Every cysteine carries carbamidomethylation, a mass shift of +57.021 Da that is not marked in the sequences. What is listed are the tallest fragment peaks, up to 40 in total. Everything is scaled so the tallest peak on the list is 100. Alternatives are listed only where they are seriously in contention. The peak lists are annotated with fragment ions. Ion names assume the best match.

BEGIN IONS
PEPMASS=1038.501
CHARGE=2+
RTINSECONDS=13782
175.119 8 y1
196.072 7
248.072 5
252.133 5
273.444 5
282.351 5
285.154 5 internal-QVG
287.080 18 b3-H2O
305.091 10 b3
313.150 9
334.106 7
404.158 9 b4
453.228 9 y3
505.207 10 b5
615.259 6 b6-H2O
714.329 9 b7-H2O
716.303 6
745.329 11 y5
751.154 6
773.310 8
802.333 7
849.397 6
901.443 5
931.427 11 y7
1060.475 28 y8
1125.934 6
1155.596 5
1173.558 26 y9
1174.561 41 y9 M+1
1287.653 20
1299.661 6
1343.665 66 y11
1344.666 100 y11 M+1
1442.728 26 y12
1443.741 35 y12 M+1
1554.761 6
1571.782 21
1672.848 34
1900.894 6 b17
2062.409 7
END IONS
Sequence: GSCVTQVGLLESVYEMFR with an M+1 precursor (confidence 80%); GSCVTQ[+0.9840]VGLLESVYEMFR (confidence 5%)
Taxon: Homo sapiens

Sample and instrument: The biological source of the sample is Homo sapiens. Experimental condition: material: cultured cells; medium: RPMI 1640 with 10% fetal calf serum. Digested with trypsin. Fragmentation by HCD.